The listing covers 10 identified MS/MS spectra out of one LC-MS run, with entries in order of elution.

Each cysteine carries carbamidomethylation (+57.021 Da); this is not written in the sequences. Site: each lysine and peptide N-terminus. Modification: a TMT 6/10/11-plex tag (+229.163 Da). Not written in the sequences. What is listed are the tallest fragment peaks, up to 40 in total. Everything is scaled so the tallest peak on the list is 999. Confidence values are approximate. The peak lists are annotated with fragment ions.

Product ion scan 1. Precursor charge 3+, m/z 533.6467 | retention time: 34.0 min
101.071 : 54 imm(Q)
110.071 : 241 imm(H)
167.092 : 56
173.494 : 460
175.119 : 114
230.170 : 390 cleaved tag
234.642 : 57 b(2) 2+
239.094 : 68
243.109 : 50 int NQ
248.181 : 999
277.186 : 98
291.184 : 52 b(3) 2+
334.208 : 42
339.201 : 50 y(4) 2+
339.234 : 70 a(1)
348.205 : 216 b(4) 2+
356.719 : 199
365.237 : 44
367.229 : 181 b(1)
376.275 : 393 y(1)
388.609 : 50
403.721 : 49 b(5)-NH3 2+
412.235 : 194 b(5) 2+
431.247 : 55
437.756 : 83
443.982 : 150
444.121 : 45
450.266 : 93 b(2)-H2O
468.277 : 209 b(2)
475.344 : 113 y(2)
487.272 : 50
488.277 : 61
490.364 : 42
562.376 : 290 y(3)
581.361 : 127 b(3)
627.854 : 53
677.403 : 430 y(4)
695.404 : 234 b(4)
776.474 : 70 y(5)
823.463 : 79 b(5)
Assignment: HTLNQVDSVK - 99%
Backbone bonds with an ion: 9 of 9
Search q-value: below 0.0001
Precursor neutral mass: 1597.918 Da

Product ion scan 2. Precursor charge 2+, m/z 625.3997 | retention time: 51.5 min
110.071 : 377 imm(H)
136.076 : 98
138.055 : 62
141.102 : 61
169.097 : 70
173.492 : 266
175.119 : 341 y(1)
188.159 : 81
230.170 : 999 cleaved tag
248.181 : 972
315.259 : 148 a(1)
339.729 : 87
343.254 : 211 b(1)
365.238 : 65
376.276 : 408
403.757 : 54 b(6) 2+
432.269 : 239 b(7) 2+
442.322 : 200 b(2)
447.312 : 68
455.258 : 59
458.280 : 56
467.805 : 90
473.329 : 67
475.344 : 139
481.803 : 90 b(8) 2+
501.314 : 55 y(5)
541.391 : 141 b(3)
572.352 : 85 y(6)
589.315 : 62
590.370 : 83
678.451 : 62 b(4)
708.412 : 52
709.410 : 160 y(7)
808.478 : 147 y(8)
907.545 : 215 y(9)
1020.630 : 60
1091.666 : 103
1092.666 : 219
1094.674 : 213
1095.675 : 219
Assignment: IVVHAGGVIR - 99%
Backbone bonds with an ion: 9 of 9
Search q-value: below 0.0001
Precursor neutral mass: 1248.785 Da

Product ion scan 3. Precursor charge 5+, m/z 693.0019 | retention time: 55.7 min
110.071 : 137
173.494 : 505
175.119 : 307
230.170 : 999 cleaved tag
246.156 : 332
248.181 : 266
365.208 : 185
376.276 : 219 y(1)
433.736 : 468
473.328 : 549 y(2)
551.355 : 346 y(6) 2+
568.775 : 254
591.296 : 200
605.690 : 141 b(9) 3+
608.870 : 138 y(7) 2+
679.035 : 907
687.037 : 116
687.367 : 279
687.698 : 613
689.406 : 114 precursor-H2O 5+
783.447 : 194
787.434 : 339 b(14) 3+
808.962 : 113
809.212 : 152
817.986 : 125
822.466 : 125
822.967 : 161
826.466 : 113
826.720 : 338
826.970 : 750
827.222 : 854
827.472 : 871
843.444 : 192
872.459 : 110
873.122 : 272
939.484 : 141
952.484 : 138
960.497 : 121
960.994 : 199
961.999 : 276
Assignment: QQIKENKEEETSIDAAEKPK - 90%
Backbone bonds with an ion: 5 of 19
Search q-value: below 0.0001
Precursor neutral mass: 3459.973 Da

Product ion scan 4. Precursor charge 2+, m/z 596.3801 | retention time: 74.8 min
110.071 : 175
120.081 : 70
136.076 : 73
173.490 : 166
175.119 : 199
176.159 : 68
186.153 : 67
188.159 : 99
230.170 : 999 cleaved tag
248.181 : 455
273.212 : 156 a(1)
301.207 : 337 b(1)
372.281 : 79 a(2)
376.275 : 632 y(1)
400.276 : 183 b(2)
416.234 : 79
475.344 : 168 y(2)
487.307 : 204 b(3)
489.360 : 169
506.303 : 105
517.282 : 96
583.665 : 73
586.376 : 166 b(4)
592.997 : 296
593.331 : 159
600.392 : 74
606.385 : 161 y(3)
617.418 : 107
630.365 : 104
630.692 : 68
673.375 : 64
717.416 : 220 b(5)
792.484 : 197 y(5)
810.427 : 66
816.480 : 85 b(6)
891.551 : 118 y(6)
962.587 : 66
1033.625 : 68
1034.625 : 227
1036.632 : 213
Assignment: AVSVMVK - 99%
Backbone bonds with an ion: 6 of 6
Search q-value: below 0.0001
Precursor neutral mass: 1190.746 Da

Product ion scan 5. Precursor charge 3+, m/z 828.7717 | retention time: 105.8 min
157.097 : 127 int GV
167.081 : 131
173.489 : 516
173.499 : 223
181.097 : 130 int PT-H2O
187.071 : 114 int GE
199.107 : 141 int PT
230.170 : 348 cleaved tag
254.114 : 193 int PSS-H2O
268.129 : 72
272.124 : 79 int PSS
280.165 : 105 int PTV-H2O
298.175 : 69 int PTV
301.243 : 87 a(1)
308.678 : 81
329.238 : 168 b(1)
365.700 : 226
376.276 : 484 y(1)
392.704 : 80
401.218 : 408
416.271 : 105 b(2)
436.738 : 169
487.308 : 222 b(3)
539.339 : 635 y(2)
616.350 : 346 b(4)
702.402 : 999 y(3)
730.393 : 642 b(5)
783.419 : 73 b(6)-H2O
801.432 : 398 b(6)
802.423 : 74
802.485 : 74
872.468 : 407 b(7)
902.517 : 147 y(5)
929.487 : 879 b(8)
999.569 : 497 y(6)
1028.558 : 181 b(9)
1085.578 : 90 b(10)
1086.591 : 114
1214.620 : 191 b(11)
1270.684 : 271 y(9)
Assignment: VSAENAAGVGEPSSPTVYYK - 99%
Backbone bonds with an ion: 16 of 19
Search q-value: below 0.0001
Precursor neutral mass: 2483.293 Da

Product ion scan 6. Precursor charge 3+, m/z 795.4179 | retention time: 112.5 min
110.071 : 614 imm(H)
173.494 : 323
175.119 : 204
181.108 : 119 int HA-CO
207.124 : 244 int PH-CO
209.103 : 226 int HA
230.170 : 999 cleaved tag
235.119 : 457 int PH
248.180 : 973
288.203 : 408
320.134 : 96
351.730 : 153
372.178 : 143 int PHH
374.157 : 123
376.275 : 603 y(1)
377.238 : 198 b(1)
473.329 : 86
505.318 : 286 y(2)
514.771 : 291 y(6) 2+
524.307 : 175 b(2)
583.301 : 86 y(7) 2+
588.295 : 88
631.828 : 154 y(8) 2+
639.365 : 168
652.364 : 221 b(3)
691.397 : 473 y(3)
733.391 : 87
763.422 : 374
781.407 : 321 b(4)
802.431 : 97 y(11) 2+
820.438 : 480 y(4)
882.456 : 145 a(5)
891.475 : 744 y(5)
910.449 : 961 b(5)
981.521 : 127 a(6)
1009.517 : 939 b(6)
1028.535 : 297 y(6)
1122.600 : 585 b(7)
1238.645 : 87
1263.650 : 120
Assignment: FFQEEVIPHHAEWEK - 99%
Backbone bonds with an ion: 14 of 14
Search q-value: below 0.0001
Precursor neutral mass: 2383.232 Da

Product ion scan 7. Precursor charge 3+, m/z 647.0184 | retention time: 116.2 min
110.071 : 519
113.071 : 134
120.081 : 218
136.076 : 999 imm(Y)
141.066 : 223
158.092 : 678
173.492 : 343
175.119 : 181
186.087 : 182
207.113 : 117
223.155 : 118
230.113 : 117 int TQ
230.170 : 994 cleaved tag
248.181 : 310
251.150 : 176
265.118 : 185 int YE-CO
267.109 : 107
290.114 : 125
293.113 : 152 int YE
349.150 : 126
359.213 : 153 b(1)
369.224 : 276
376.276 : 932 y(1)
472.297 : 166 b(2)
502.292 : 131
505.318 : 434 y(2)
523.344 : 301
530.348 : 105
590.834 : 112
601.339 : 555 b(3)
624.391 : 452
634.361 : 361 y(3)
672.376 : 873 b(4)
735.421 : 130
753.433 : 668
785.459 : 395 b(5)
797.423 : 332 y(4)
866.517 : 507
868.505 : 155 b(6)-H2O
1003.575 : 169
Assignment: EIEALTQQYEEK - 99%
Backbone bonds with an ion: 9 of 11
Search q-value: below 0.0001
Precursor neutral mass: 1938.033 Da

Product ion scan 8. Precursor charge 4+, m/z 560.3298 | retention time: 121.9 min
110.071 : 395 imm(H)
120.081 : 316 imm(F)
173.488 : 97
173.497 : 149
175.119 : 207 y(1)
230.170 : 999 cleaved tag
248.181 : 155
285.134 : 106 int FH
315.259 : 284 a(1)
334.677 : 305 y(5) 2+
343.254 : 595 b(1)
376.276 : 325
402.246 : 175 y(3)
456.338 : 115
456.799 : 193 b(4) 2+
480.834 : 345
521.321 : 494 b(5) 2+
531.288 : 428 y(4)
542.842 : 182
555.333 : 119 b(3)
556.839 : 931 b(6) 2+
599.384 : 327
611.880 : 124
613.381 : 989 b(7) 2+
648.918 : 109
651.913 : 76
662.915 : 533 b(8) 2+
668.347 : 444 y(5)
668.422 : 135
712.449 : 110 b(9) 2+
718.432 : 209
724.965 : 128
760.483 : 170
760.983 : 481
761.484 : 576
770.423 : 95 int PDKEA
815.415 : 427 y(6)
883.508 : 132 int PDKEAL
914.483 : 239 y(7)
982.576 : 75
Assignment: IPDKEALVVFHENIR - 99%
Backbone bonds with an ion: 12 of 14
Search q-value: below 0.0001
Precursor neutral mass: 2237.290 Da

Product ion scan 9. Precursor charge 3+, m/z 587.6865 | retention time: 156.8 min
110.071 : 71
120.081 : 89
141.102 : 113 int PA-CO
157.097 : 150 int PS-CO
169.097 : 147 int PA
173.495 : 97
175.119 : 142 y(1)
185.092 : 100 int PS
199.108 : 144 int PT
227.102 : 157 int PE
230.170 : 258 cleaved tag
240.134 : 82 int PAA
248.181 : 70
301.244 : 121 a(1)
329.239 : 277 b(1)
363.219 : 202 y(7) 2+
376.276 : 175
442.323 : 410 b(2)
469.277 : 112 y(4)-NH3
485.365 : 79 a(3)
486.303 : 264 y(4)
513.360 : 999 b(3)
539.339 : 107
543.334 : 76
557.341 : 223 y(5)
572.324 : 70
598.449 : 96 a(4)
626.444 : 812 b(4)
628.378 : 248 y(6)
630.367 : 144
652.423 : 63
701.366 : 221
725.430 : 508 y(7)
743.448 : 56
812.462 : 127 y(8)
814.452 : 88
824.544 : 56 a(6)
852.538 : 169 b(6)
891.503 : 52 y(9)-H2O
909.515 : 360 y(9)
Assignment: VLALPEPSPAAPTLR - 99%
Backbone bonds with an ion: 11 of 14
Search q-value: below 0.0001
Precursor neutral mass: 1760.038 Da

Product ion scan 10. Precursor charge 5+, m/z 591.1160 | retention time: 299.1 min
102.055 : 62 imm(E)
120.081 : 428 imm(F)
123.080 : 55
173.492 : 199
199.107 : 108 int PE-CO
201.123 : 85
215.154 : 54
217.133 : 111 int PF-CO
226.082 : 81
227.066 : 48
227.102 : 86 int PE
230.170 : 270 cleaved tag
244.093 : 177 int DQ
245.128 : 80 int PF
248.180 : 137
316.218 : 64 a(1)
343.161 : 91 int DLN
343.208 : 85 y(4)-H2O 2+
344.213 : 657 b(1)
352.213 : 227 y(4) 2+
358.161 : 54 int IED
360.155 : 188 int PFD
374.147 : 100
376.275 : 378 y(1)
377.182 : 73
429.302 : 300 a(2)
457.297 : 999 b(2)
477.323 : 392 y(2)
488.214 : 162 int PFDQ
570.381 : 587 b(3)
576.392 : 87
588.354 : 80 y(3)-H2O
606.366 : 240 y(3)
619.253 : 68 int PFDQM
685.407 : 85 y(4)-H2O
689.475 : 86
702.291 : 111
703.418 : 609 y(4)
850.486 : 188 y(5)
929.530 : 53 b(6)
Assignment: NIIPFDQMTIEDLNEVFPETK - 90%
Backbone bonds with an ion: 9 of 20
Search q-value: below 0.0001
Precursor neutral mass: 2950.544 Da

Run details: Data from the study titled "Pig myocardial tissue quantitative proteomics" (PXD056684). The biological source of the sample is Sus scrofa domesticus. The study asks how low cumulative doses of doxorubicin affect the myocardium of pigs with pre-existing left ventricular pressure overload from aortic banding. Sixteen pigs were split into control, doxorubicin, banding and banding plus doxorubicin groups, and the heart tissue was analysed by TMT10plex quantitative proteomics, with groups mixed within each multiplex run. Experimental condition: strain: Large White; material: myocardial tissue. The proteins had been digested by trypsin. Spectra were acquired by HCD fragmentation; the instrument was Orbitrap Fusion.